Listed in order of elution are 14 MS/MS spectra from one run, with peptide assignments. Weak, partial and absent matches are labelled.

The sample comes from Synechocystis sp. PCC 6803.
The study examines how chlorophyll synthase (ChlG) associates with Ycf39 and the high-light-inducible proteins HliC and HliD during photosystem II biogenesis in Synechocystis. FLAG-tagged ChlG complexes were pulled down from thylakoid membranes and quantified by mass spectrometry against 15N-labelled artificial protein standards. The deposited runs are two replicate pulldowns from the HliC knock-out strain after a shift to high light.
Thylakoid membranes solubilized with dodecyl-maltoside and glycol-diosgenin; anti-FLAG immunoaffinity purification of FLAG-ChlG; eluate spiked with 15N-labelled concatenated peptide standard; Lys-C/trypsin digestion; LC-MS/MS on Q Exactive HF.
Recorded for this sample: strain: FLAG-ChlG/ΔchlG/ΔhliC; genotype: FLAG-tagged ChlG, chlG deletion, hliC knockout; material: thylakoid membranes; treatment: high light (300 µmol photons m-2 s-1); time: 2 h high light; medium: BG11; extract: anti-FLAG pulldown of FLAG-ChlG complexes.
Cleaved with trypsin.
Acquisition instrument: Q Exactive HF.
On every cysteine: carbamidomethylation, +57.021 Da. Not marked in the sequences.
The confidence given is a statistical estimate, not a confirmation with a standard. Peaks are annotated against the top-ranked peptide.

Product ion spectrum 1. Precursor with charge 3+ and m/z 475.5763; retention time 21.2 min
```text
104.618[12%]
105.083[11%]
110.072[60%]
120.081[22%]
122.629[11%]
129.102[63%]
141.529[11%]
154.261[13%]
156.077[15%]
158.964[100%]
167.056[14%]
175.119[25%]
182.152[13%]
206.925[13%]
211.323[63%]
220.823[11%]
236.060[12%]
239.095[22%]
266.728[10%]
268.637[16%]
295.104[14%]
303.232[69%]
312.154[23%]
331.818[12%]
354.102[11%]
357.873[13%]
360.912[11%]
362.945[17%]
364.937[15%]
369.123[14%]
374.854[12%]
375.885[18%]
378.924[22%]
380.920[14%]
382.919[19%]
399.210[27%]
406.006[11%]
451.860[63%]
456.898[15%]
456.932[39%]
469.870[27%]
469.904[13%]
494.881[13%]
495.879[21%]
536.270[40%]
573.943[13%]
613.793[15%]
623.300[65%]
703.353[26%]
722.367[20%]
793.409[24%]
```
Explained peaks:
| m/z | ion |
|---|---|
| 175.119 | y1 +R |
| 399.210 | y3 +SH |
| 536.270 | y4 +H |
| 268.637 | y4 2+ |
| 623.300 | y5 +S |
| 312.154 | y5 2+ |
| 722.367 | y6 +V |
| 793.409 | y7 +A |
| 703.353 | b7 |
| 469.904 | p-NH3 3+ |
| 110.072 | imm(H) |
| 120.081 | imm(F) |
Suggested sequence: KANNGFAVSHSHR
Posterior probability: 99%
Molecular formula: C60H93N23O18; Observed mass: 1423.707 Da; Residues the ladder does not order: K1-F6, S11-H12

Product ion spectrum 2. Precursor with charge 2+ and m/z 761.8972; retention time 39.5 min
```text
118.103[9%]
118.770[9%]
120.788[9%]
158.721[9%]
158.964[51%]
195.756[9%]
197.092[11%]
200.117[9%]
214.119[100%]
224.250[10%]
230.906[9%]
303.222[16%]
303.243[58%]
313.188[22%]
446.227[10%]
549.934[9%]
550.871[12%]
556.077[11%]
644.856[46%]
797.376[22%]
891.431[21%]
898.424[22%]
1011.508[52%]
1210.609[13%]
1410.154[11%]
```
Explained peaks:
| m/z | ion |
|---|---|
| 797.376 | y7 |
| 898.424 | y8 +T |
| 1011.508 | y9 +L |
| 1210.609 | y11 +AQ |
| 214.119 | b2 +VN |
| 313.188 | b3 +V |
| 197.092 | b2-NH3 |
Suggested sequence: VNVAQLTSQGQSYK
Posterior probability: 90%
Molecular formula: C65H107N19O23; Observed mass: 1521.780 Da; Residues the ladder does not order: V1-N2, A4-Q5, S8-K14

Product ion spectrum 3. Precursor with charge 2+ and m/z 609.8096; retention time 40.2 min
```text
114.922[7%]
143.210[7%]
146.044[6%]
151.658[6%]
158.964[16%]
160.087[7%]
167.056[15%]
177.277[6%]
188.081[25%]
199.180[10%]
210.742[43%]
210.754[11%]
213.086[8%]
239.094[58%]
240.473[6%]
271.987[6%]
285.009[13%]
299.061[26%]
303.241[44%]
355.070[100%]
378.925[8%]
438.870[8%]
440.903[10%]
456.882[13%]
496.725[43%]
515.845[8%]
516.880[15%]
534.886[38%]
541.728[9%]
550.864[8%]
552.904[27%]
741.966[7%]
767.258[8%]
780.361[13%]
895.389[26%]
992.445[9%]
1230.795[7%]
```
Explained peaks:
| m/z | ion |
|---|---|
| 780.361 | y7 |
| 895.389 | y8 +D |
| 992.445 | y9 +P |
| 496.725 | y9 2+ |
| 199.180 | a2 |
Suggested sequence: LLPDGNGEFTR
Posterior probability: 90%
Molecular formula: C53H83N15O18; Observed mass: 1217.605 Da; Residues the ladder does not order: G5-R11

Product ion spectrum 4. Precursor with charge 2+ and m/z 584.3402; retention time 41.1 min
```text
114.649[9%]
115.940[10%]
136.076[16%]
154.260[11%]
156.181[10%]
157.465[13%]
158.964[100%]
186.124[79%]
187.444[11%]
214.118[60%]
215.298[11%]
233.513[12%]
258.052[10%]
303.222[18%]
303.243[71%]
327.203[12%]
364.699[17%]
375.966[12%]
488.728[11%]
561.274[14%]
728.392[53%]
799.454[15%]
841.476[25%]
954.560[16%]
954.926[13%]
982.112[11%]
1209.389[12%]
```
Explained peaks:
| m/z | ion |
|---|---|
| 728.392 | y6 |
| 364.699 | y6 2+ |
| 841.476 | y7 +L |
| 954.560 | y8 +I |
| 214.118 | b2 +NV |
| 327.203 | b3 +I |
| 186.124 | a2 |
Suggested sequence: NVILPENIQK
Posterior probability: 90%
Molecular formula: C52H90N14O16; Observed mass: 1166.666 Da; Residues the ladder does not order: N1-V2, P5-K10

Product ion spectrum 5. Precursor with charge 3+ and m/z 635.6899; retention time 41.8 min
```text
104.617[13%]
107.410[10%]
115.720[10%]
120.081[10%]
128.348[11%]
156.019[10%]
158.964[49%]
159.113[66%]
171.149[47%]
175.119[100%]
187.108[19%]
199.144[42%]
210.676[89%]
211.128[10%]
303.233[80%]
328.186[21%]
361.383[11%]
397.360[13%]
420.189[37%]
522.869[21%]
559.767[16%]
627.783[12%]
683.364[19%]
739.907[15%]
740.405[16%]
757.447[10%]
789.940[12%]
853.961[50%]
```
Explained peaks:
| m/z | ion |
|---|---|
| 175.119 | y1 +R |
| 683.364 | y13 2+ |
| 739.907 | y14 2+ +I |
| 853.961 | y16 2+ +EV |
| 199.144 | b2 +VV |
| 328.186 | b3 +E |
| 171.149 | a2 |
| 740.405 | y14 2+ M+1 |
Suggested sequence: VVEVIIQRPGDVPGSPSR
Posterior probability: 90%
Molecular formula: C83H141N25O26; Observed mass: 1904.048 Da; Residues the ladder does not order: I6-S17

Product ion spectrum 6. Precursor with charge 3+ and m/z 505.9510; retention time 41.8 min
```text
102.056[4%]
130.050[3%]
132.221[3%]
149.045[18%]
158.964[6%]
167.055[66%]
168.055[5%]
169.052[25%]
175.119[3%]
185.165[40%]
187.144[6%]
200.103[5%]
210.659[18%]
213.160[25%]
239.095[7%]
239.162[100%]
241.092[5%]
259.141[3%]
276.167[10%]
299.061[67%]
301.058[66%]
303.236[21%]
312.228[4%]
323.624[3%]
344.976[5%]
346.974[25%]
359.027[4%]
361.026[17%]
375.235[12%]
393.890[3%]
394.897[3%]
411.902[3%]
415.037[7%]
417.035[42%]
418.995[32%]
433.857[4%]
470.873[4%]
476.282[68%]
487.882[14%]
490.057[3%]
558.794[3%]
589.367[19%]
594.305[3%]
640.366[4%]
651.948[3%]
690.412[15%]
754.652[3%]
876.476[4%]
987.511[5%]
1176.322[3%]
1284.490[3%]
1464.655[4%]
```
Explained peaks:
| m/z | ion |
|---|---|
| 175.119 | y1 +R |
| 276.167 | y2 +T |
| 375.235 | y3 +V |
| 476.282 | y4 +T |
| 589.367 | y5 +I |
| 690.412 | y6 +T |
| 876.476 | y8 +GE |
| 213.160 | b2 +VI |
| 312.228 | b3 +V |
| 640.366 | b6 +AQE |
| 259.141 | y2-NH3 |
| 987.511 | y9-H2O |
| 185.165 | a2 |
| 102.056 | imm(E) |
Suggested sequence: VIVAQEGETITVTR
Posterior probability: 99%
Molecular formula: C65H114N18O23; Observed mass: 1514.831 Da; Residues the ladder does not order: V1-I2, A4-E6, G7-E8

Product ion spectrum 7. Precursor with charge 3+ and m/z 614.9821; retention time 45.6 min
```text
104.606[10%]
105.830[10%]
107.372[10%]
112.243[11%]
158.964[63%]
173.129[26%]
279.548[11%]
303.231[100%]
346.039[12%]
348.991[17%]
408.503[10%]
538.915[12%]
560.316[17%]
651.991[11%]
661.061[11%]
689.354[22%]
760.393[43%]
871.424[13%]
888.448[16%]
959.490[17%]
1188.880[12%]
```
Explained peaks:
| m/z | ion |
|---|---|
| 560.316 | y5 |
| 689.354 | y6 +E |
| 760.393 | y7 +A |
| 888.448 | y8 +Q |
| 959.490 | y9 +A |
| 871.424 | y8-NH3 |
| 173.129 | a2 |
Suggested sequence: SIQAVAENAAQAESAVQR
Posterior probability: 90%
Molecular formula: C75H127N25O29; Observed mass: 1841.924 Da; Residues the ladder does not order: S1-A9, S14-R18

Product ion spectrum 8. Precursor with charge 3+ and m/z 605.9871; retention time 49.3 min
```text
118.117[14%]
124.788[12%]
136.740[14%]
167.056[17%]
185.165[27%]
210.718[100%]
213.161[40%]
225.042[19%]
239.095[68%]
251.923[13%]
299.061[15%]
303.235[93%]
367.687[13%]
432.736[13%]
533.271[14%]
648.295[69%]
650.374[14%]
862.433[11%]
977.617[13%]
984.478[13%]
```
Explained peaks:
| m/z | ion |
|---|---|
| 533.271 | y5 |
| 648.295 | y6 +D |
| 862.433 | y8 +TI |
| 213.161 | b2 +VL |
| 185.165 | a2 |
Suggested sequence: VLVNGAELGTTIDAESAR
Posterior probability: 60%
Observed mass: 1814.939 Da

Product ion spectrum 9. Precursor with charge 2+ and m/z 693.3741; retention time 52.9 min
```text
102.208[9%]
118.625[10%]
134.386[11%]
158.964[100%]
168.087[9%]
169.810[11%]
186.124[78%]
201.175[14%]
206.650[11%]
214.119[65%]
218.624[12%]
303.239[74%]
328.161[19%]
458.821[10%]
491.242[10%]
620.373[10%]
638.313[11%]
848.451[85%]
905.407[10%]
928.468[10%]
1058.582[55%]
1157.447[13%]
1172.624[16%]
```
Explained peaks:
| m/z | ion |
|---|---|
| 491.242 | y4 |
| 638.313 | y5 +F |
| 848.451 | y7 +PI |
| 1058.582 | y9 +PL |
| 1172.624 | y10 +N |
| 214.119 | b2 +NV |
| 328.161 | b3 +N |
| 186.124 | a2 |
Suggested sequence: NVNPLPIFSQEK
Posterior probability: 90%
Molecular formula: C63H100N16O19; Observed mass: 1384.734 Da; Residues the ladder does not order: N1-V2, P4-L5, P6-I7, S9-K12

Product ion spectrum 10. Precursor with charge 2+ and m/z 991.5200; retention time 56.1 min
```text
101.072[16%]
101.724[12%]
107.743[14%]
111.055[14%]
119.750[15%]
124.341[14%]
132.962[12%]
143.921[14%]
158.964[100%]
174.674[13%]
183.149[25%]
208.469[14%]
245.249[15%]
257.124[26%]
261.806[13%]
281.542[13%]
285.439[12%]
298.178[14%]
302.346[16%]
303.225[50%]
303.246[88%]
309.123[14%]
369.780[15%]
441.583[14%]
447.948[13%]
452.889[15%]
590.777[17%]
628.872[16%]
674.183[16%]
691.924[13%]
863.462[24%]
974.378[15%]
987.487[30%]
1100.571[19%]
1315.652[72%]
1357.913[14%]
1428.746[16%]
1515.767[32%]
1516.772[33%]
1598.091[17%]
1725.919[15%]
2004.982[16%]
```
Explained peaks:
| m/z | ion |
|---|---|
| 987.487 | y9 |
| 1100.571 | y10 +L |
| 1315.652 | y12 +SQ |
| 1428.746 | y13 +L |
| 1515.767 | y14 +S |
| 1725.919 | y16 +PI |
| 863.462 | y16 2+ |
| 257.124 | b3 +AGQ |
| 111.055 | b2-H2O |
| 101.072 | a2 |
| 298.178 | internal PIS |
| 1516.772 | y14 M+1 |
Suggested sequence: AGQPISLSQLENQGAELAR
Posterior probability: 90%
Molecular formula: C83H140N26O30; Observed mass: 1981.025 Da; Residues the ladder does not order: A1-Q3, P4-I5, S8-Q9, E11-R19

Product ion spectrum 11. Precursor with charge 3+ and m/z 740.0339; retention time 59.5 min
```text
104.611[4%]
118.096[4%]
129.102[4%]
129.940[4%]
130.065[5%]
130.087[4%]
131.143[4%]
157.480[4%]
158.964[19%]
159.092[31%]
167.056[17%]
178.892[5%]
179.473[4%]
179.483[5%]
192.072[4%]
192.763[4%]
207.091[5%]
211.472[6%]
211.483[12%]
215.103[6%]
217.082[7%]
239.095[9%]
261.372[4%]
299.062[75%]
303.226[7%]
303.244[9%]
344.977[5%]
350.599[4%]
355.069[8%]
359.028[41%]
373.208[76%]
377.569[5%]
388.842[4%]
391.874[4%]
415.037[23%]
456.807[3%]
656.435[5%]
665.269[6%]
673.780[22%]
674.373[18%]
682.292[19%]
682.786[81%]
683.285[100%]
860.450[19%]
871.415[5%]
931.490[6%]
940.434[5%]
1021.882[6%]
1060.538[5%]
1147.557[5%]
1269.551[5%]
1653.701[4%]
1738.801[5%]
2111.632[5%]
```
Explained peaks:
| m/z | ion |
|---|---|
| 373.208 | y3 +PEK |
| 674.373 | y6 +STI |
| 860.450 | y7 +W |
| 931.490 | y8 +A |
| 1060.538 | y9 +E |
| 1147.557 | y10 +S |
| 215.103 | b2 +VD |
| 871.415 | b9 |
| 129.102 | y1-H2O |
| 130.087 | y1-NH3 |
| 940.434 | b10-H2O |
| 159.092 | imm(W) |
Suggested sequence: VDSQLAEGASLSEAWSTIPEK
Posterior probability: 90%
Molecular formula: C96H152N24O36; Observed mass: 2217.080 Da; Residues the ladder does not order: V1-D2, S3-A9, S10-L11, S16-I18, P19-K21

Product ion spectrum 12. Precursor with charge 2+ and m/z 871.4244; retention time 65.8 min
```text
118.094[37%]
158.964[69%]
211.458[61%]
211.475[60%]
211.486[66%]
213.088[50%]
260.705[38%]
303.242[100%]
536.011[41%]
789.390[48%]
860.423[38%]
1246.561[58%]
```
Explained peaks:
| m/z | ion |
|---|---|
| 789.390 | y6 |
| 860.423 | y7 +A |
| 1246.561 | y10 +EEQ |
Suggested sequence: GLPDLEEQAGEWLER
Posterior probability: 60%
Observed mass: 1740.834 Da

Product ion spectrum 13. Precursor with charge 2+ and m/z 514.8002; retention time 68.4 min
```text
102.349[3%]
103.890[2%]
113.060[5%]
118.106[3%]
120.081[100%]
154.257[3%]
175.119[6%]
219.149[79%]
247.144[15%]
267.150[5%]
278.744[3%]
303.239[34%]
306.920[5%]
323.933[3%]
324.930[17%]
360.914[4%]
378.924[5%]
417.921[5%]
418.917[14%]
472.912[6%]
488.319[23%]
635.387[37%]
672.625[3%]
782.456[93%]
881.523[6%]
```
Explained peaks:
| m/z | ion |
|---|---|
| 175.119 | y1 +R |
| 488.319 | y4 +SIL |
| 635.387 | y5 +F |
| 782.456 | y6 +F |
| 881.523 | y7 +V |
| 247.144 | b2 +FV |
| 219.149 | a2 |
| 120.081 | imm(F) |
Suggested sequence: FVFFSILR
Posterior probability: 99%
Molecular formula: C53H77N11O10; Observed mass: 1027.586 Da; Residues the ladder does not order: S5-L7

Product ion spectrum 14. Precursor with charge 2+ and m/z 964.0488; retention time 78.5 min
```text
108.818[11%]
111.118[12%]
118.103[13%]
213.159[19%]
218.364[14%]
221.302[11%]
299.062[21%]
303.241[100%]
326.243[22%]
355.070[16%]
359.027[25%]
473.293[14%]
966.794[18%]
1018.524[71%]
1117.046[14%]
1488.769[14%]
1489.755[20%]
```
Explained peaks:
| m/z | ion |
|---|---|
| 1018.524 | y9 |
| 1488.769 | y13 |
| 213.159 | b2 +VL |
| 326.243 | b3 +L |
Suggested sequence: VLLILDEIPENVFLSGR
Posterior probability: 90%
Molecular formula: C89H147N21O26; Observed mass: 1926.083 Da; Residues the ladder does not order: V1-L2, L5-I8, P9-R17